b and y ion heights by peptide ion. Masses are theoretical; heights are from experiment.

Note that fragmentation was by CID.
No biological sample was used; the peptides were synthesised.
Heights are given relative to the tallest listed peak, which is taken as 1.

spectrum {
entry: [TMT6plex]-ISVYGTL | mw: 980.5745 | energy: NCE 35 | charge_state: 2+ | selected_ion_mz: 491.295
233.150 <0.15>[y2] 290.171 <0.23>[y3] 343.254 <0.04>[b1]
430.286 <0.04>[b2] 453.234 <0.85>[y4] 529.355 <0.88>[b3]
552.303 <0.04>[y5] 692.418 <0.65>[b4] 749.440 <0.38>[b5]
850.487 <1.00>[b6]
}

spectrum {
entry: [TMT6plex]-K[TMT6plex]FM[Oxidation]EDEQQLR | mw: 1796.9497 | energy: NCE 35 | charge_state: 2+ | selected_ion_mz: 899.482
416.262 <0.05>[y3] 459.220 <0.02>[y7++] 544.320 <0.22>[y4]
587.428 <0.17>[b1] 673.363 <1.00>[y5] 734.497 <0.05>[b2]
755.884 <0.03>[b8++] 788.390 <0.26>[y6] 812.426 <0.07>[b9++]
881.532 <0.30>[b3] 917.432 <0.04>[y7] 1010.575 <0.06>[b4]
1064.468 <0.02>[y8] 1125.601 <0.61>[b5] 1211.536 <0.12>[y9]
1254.644 <0.14>[b6] 1623.845 <0.10>[b9]
}

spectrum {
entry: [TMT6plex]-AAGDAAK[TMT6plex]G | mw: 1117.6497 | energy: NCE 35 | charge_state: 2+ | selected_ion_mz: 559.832
301.207 <0.12>[b1] 345.703 <0.02>[y5++] 372.244 <0.12>[b2]
374.214 <0.28>[y6++] 409.732 <0.04>[y7++] 429.266 <0.15>[b3]
433.297 <0.09>[y2] 504.334 <0.16>[y3] 522.316 <1.00>[b7++]
544.293 <0.91>[b4] 575.371 <0.52>[y4] 615.330 <0.07>[b5]
686.367 <0.10>[b6] 690.398 <0.10>[y5] 747.420 <0.52>[y6]
818.457 <0.16>[y7]
}

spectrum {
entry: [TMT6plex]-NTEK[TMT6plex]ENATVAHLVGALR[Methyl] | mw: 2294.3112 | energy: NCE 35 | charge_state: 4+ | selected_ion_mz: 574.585
189.135 <0.02>[y1] 344.213 <0.01>[b1] 373.256 <0.01>[y3]
390.248 <0.10>[y7++] 425.767 <0.03>[y8++] 430.277 <0.20>[y4]
466.284 <0.02>[b4++] 475.301 <0.02>[y9++] 525.825 <0.01>[y10++]
529.346 <0.46>[y5] 530.806 <0.19>[b5++] 551.970 <0.45>[b11+++]
561.343 <0.02>[y11++] 587.827 <0.02>[b6++] 589.665 <0.35>[b12+++]
618.365 <0.01>[y12++] 623.346 <0.22>[b7++] 642.430 <0.33>[y6]
665.374 <0.13>[b15+++] 673.869 <0.19>[b8++] 682.886 <0.02>[y13++]
703.069 <0.02>[b16+++] 723.404 <0.28>[b9++] 758.922 <1.00>[b10++]
779.489 <0.07>[y7] 827.452 <0.08>[b11++] 850.526 <0.03>[y8]
}

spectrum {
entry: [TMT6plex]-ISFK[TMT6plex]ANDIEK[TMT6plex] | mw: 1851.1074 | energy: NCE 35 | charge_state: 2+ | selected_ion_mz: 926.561
343.254 <0.08>[b1] 376.276 <0.27>[y1] 430.286 <0.05>[b2]
505.318 <0.11>[y2] 560.350 <0.02>[b6++] 577.355 <0.03>[b3]
617.863 <0.05>[b7++] 618.402 <1.00>[y3] 638.387 <0.06>[y7++]
711.922 <0.05>[y8++] 733.429 <0.07>[y4] 738.927 <0.15>[b9++]
755.438 <0.26>[y9++] 847.472 <0.21>[y5] 918.509 <0.50>[y6]
934.613 <0.08>[b4] 1005.650 <0.08>[b5] 1119.693 <0.06>[b6]
1234.720 <0.46>[b7] 1275.767 <0.04>[y7] 1347.804 <0.03>[b8]
1422.836 <0.02>[y8] 1476.846 <0.08>[b9] 1509.868 <0.04>[y9]
}

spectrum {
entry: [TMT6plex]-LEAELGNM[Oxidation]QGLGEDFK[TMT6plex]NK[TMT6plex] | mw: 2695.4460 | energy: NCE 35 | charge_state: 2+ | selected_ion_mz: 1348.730
472.297 <0.09>[b2] 672.377 <0.18>[b4] 785.461 <0.18>[b5]
956.525 <0.18>[b7] 994.645 <1.00>[y4] 1013.046 <0.09>[y14++]
1109.672 <0.18>[y5] 1113.085 <0.18>[y16++] 1231.619 <0.18>[b9]
1238.714 <0.27>[y6] 1295.736 <0.27>[y7] 1465.842 <0.27>[y9]
1587.789 <0.18>[b13] 1702.816 <0.55>[b14] 1912.000 <0.09>[y13]
}

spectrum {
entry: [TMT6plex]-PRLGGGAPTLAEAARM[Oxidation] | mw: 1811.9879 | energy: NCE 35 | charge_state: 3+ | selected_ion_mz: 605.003
242.166 <0.05>[b2++] 298.708 <0.02>[b3++] 322.154 <0.03>[y2]
327.223 <0.03>[b1] 355.729 <0.03>[b5++] 384.240 <0.15>[b6++]
393.191 <0.13>[y3] 419.758 <0.53>[b7++] 439.724 <0.03>[y8++]
464.229 <0.48>[y4] 468.285 <0.32>[b8++] 483.324 <0.03>[b2]
488.250 <0.30>[y9++] 518.809 <0.77>[b9++] 523.769 <0.07>[y10++]
552.279 <0.13>[y11++] 575.351 <1.00>[b10++] 580.790 <0.10>[y12++]
593.271 <0.68>[y5] 596.408 <0.38>[b3] 610.869 <0.43>[b11++]
653.430 <0.08>[b4] 664.308 <0.88>[y6] 665.843 <0.33>[y14++]
675.391 <0.93>[b12++] 710.909 <0.75>[b13++] 743.893 <0.03>[y15++]
746.428 <0.43>[b14++] 767.473 <0.15>[b6] 777.392 <0.50>[y7]
824.478 <0.25>[b15++] 838.510 <0.88>[b7] 878.440 <0.17>[y8]
975.493 <0.15>[y9] 1036.610 <0.20>[b9] 1149.694 <0.03>[b10]
1220.731 <0.02>[b11]
}

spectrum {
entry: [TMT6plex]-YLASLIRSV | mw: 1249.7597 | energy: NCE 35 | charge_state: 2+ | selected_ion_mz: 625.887
205.118 <0.03>[y2] 361.219 <0.03>[y3] 393.234 <0.29>[b1]
474.303 <0.05>[y4] 506.318 <0.24>[b2] 523.832 <1.00>[b7++]
567.348 <0.26>[b8++] 577.355 <0.34>[b3] 587.388 <0.05>[y5]
664.387 <0.21>[b4] 674.420 <0.16>[y6] 745.457 <0.37>[y7]
777.471 <0.42>[b5] 858.541 <0.47>[y8] 890.555 <0.26>[b6]
}

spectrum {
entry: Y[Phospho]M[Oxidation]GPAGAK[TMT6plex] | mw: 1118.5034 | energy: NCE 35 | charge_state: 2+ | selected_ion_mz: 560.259
336.716 <0.03>[y5++] 365.226 <0.13>[y6++] 376.276 <0.54>[y1]
391.072 <0.32>[b2] 438.744 <0.04>[y7++] 447.313 <0.19>[y2]
448.094 <0.06>[b3] 504.334 <0.44>[y3] 545.147 <0.01>[b4]
575.371 <0.06>[y4] 616.184 <0.17>[b5] 672.424 <0.23>[y5]
673.205 <0.15>[b6] 729.446 <1.00>[y6] 744.242 <0.28>[b7]
}

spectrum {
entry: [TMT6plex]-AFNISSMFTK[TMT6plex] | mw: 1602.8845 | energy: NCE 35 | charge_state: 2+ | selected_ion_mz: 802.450
301.207 <0.21>[b1] 376.276 <0.28>[y1] 448.276 <0.20>[b2]
465.252 <0.02>[y6++] 477.323 <0.27>[y2] 562.319 <0.71>[b3]
624.392 <0.35>[y3] 675.403 <0.50>[b4] 755.432 <0.22>[y4]
762.435 <0.30>[b5] 842.464 <0.36>[y5] 849.467 <0.19>[b6]
929.496 <1.00>[y6] 980.507 <0.22>[b7] 1042.580 <0.29>[y7]
1127.576 <0.25>[b8] 1156.623 <0.31>[y8] 1228.623 <0.15>[b9]
1303.692 <0.33>[y9]
}

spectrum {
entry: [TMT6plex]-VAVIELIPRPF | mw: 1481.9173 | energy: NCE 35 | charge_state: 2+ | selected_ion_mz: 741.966
263.139 <0.11>[y2] 329.239 <0.43>[b1] 400.276 <0.65>[b2]
419.240 <0.02>[y3] 499.344 <0.92>[b3] 516.293 <0.57>[y4]
577.850 <0.02>[y10++] 610.900 <1.00>[b9++] 612.428 <0.55>[b4]
629.377 <0.24>[y5] 659.426 <0.15>[b10++] 741.471 <0.17>[b5]
742.461 <0.16>[y6] 854.555 <0.96>[b6] 871.504 <0.39>[y7]
967.639 <0.76>[b7] 984.588 <0.72>[y8] 1064.692 <0.02>[b8]
1083.656 <0.39>[y9] 1154.693 <0.94>[y10] 1220.793 <0.01>[b9]
}